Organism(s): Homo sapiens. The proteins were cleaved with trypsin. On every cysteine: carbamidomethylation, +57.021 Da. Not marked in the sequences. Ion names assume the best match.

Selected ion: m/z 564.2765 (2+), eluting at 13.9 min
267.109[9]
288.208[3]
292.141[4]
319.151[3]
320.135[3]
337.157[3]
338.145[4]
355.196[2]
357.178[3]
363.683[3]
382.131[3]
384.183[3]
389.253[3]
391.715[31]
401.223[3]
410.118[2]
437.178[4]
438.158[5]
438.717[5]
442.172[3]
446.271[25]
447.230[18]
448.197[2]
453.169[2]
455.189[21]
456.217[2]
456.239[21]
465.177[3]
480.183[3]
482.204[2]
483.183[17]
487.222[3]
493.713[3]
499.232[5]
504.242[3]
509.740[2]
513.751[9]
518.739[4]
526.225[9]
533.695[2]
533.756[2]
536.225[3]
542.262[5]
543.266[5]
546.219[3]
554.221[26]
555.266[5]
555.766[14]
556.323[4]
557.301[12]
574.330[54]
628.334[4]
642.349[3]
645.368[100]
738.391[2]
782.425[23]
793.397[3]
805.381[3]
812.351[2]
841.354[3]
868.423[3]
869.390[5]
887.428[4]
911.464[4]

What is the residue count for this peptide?
10 amino acid residues.

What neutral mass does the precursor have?
The m/z less the proton mass (1.00728), all multiplied by 2, is 1126.538 Da.

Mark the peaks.
ion	m/z
y(3) +TLR	389.253
y(4) +G	446.271
y(5) +Q	574.330
y(6) +A	645.368
y(7) +H	782.425
y(7)^2	391.715
y(8) +E	911.464
y(8)^2	456.239
y(9)^2 +D	513.751
b(4)	483.183
b(5) +A	554.221
y(5)-H2O	556.323
y(5)-NH3	557.301
y(6)-NH3	628.334
y(8)-H2O^2	447.230
b(4)-H2O	465.177
a(4)	455.189
a(5)	526.225
parent-H2O^2	555.266
parent-NH3^2	555.766
internal EH	267.109
internal EHA-H2O	320.135
internal EHA	338.145
internal DEHA	453.169

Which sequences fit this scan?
{"TDEHAQGTLR": "99%"}

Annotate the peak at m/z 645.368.
That peak, m/z 645.368, is y(6): the last 6 residues (AQGTLR), charge 1+.

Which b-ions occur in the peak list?
b4 and b5.

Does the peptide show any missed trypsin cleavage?
There are none.

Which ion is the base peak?
That's y(6) at m/z 645.368, in other words the last 6 residues (AQGTLR), charge 1+.